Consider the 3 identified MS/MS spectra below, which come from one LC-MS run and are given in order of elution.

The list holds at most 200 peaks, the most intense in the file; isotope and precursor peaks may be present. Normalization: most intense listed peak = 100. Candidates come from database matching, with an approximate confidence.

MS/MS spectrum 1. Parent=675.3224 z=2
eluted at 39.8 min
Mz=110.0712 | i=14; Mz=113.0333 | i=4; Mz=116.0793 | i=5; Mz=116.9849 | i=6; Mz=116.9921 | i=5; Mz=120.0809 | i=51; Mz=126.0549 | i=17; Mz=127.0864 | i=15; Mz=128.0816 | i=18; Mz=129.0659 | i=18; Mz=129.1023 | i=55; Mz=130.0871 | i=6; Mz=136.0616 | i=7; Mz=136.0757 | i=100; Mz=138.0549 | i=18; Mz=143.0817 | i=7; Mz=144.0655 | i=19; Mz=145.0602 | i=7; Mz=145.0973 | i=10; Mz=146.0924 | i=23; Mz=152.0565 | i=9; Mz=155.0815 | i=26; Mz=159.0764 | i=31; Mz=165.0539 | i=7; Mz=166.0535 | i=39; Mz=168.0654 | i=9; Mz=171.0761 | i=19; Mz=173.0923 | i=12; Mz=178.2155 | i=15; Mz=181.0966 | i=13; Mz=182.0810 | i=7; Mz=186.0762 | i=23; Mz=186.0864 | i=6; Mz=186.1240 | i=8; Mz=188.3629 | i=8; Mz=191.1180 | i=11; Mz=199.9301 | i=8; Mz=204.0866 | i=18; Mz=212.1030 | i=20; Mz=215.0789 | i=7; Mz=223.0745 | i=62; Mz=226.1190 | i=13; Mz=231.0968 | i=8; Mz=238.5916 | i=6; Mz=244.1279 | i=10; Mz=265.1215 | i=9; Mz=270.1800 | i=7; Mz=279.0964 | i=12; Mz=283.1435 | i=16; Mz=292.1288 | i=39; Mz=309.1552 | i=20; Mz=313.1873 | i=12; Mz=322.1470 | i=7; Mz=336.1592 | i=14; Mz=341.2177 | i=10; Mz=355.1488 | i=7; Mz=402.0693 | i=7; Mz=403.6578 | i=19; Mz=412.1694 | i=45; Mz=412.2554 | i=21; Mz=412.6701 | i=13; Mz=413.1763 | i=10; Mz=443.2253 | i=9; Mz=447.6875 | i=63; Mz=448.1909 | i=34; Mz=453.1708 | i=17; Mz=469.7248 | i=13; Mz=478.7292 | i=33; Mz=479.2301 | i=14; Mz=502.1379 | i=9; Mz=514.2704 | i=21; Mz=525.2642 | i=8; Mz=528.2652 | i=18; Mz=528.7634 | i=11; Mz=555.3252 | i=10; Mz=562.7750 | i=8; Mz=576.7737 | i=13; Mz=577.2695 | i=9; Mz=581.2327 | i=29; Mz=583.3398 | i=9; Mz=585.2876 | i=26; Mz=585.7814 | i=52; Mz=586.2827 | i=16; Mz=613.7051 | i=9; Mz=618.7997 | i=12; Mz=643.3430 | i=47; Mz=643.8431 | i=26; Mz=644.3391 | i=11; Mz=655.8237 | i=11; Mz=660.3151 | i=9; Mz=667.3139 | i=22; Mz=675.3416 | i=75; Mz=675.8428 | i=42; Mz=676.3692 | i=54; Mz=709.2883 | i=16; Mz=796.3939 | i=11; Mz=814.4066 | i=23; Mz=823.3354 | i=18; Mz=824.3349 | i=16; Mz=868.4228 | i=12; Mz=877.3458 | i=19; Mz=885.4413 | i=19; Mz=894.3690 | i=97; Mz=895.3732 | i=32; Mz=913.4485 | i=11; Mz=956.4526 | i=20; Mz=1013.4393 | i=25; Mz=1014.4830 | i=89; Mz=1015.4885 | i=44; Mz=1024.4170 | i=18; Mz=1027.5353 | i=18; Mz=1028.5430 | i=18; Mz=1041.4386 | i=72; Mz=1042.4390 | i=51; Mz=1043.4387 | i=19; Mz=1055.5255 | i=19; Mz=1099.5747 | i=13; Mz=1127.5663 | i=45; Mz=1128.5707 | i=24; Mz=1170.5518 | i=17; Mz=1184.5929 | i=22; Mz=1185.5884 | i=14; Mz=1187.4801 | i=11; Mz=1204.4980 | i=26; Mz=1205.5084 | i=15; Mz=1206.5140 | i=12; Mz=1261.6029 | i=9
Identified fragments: y1 +M(ox) at 166.0535, y2 +G at 223.0745, y3 +I at 336.1592, b5 at 555.3252, b8 +GSD at 814.4066, b9 +A at 885.4413, b9^2 at 443.2253, b10 +E at 1014.4830, b11 +I at 1127.5663, b12 +G at 1184.5929, y2-64 at 159.0764, b8-18 at 796.3939, b9-17 at 868.4228, a11 at 1099.5747, b10 M+1 at 1015.4885, b11 M+1 at 1128.5707, b12 M+1 at 1185.5884
ID: GRIVEGSDAEIGM(ox), probability 0.95
Probably co-isolated: HDEAQQNAFYQ (2+, m/z 675.79): b4 at 453.1708, b5 at 581.2327, b6 at 709.2883, b7 at 823.3354, b8 at 894.3690, b9 at 1041.4386, b10 at 1204.4980

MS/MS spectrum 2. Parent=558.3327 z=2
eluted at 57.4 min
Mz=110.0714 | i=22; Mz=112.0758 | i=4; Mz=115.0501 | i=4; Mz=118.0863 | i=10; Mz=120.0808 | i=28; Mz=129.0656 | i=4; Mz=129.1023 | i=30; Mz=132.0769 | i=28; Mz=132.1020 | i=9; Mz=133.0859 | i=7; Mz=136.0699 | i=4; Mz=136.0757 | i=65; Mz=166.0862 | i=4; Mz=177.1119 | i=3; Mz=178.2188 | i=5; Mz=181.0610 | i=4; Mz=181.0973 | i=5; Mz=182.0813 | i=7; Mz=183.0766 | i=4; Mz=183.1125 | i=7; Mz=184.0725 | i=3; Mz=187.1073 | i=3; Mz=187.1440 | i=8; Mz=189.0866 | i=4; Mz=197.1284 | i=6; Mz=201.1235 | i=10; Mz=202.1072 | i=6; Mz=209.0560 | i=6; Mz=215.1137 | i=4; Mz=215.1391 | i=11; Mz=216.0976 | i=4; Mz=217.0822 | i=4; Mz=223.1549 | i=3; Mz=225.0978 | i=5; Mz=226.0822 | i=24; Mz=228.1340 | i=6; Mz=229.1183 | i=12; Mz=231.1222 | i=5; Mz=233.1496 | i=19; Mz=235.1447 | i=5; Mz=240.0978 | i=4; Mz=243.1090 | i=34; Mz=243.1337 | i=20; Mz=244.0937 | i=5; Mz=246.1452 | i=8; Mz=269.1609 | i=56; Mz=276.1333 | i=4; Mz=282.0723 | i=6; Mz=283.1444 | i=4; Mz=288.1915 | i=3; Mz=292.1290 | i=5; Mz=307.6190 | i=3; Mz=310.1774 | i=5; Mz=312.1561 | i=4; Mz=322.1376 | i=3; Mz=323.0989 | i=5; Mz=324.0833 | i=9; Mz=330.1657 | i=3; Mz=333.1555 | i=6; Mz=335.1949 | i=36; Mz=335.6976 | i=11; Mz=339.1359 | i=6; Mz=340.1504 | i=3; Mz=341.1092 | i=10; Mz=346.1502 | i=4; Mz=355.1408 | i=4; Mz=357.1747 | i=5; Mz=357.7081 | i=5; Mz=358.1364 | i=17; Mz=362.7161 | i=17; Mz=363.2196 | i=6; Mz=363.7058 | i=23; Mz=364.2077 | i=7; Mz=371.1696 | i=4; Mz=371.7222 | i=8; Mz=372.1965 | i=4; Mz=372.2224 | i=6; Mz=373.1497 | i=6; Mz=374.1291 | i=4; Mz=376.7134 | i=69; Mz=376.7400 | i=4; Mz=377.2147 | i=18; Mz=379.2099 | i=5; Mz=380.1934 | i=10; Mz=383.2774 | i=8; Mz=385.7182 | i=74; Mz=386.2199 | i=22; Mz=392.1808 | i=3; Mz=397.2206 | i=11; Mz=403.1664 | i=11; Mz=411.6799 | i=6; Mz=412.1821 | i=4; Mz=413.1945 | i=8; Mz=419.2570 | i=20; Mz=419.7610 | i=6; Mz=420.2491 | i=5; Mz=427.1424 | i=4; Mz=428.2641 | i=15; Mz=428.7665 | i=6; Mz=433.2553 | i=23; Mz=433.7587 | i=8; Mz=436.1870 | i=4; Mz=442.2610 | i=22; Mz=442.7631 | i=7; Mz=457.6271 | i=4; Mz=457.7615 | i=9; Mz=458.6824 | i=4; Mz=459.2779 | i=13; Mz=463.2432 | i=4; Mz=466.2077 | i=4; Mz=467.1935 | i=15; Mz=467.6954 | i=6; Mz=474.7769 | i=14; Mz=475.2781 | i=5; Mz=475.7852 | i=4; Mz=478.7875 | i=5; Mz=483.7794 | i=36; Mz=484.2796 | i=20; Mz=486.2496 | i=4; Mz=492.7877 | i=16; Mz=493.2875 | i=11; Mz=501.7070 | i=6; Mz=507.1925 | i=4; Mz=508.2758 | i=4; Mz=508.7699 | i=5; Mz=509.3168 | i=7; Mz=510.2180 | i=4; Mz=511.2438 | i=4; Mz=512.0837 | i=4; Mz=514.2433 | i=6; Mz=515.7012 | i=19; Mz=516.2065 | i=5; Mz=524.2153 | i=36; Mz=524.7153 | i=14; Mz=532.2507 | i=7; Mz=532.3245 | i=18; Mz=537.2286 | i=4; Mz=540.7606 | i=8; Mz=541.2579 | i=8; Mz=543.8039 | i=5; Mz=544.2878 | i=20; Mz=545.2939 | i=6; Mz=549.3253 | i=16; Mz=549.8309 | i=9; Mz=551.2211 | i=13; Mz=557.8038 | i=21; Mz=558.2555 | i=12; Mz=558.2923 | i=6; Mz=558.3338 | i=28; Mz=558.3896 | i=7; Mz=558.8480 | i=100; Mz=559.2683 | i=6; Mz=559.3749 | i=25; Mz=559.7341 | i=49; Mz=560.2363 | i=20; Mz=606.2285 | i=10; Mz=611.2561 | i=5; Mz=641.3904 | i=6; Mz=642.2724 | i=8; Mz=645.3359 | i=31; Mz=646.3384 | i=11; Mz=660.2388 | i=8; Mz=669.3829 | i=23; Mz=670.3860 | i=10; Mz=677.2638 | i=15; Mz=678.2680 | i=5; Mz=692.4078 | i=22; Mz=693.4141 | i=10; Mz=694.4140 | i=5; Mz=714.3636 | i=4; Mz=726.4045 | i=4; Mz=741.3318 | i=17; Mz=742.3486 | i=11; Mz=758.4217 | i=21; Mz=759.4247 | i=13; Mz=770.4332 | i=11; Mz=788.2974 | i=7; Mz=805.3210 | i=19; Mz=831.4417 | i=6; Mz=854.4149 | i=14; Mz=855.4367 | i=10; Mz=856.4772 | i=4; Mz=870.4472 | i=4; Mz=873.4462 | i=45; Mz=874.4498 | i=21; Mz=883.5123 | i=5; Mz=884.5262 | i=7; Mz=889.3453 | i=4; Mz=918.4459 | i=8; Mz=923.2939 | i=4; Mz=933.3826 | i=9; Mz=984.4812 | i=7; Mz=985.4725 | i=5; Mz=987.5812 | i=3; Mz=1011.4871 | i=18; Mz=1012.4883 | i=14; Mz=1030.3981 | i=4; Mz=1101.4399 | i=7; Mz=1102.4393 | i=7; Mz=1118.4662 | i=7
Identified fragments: y1 +I at 132.1020, y2 +T at 233.1496, b3 +RLY at 433.2553, b4 +V at 532.3245, b5 +H at 669.3829, b5^2 at 335.1949, b6 +T at 770.4332, b6^2 at 385.7182, b7 +L at 883.5123, b7^2 at 442.2610, b8^2 +T at 492.7877, y2-18 at 215.1391, b6-18^2 at 376.7134, b8-18^2 at 483.7794, a5 at 641.3904, parent-18^2 at 549.3253, parent^2 at 558.3338, immonium H at 110.0714, immonium Y at 136.0757, b5^2 M+1 at 335.6976, b6-18^2 M+1 at 377.2147, b6^2 M+1 at 386.2199, b7^2 M+1 at 442.7631, b8-18^2 M+1 at 484.2796, b8^2 M+1 at 493.2875, parent-18^2 M+1 at 549.8309, b5 M+1 at 670.3860
ID: RLYVHTLTI, probability 0.85
Probably co-isolated: NQDLTFQHI (2+, m/z 558.28): b2 at 243.1090, y2 at 269.1609, b3 at 358.1364, y3 at 397.2206, y4 at 544.2878, y5 at 645.3359, y6 at 758.4217, y7 at 873.4462

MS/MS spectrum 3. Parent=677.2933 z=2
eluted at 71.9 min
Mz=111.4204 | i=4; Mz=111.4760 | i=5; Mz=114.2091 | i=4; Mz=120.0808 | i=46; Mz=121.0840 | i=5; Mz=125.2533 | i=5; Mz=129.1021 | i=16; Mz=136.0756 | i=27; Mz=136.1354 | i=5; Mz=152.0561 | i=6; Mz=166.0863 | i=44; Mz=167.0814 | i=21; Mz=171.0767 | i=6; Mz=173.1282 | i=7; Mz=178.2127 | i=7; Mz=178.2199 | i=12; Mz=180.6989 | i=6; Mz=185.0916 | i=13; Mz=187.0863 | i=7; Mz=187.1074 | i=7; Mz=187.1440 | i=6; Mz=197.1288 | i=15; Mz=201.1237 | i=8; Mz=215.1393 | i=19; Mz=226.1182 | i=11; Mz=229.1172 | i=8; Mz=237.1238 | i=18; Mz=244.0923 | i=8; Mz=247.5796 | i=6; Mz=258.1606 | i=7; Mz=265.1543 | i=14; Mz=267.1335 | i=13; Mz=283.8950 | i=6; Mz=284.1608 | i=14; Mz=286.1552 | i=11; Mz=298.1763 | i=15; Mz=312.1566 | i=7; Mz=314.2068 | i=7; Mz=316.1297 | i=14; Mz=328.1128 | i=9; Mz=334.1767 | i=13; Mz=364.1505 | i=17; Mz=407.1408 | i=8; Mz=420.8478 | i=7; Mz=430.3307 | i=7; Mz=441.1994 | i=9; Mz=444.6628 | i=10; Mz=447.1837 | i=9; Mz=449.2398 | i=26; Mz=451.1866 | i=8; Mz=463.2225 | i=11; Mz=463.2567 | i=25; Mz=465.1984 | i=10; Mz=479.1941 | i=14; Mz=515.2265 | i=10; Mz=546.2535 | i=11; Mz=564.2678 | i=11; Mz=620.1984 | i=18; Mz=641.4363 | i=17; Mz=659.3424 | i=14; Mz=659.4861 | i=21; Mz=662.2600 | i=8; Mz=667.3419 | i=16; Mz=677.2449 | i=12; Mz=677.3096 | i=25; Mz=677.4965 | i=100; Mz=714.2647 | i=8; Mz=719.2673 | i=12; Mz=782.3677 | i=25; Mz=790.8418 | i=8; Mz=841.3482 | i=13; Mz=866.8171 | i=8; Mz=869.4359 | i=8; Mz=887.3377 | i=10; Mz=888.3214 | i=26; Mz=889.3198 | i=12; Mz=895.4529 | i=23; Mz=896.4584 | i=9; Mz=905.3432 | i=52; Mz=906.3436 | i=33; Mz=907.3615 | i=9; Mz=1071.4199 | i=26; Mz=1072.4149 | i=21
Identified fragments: y1 +F at 166.0863, y2 +V at 265.1543, y4 +PS at 449.2398, b2 +VW at 286.1552, b4 +ND at 515.2265, b5 +M(ox) at 662.2600, b7 +NE at 905.3432, y3-18 at 334.1767, b7-64 at 841.3482, b7-18 at 887.3377, b7-17 at 888.3214, b9-18 at 1071.4199, a2 at 258.1606, int. PSV at 284.1608, immonium F at 120.0808, immonium F M+1 at 121.0840, b7-17 M+1 at 889.3198, b7 M+1 at 906.3436, b9-18 M+1 at 1072.4149
ID: VWNDM(ox)NEPSVF, probability 0.95

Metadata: Species of origin: Homo sapiens. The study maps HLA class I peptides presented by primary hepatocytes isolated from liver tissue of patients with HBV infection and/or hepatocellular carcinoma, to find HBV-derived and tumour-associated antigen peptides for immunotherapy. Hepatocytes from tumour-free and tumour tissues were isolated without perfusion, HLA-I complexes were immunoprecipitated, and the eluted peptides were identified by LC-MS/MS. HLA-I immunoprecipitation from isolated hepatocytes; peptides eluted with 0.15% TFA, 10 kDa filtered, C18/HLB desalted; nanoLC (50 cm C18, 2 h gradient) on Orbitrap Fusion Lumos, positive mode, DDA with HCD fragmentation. The sample: extract: HLA-I bound peptides (immunoprecipitation). Data were acquired on peptides that had not been treated with a protease. Instrument and fragmentation method: Orbitrap Fusion Lumos, HCD.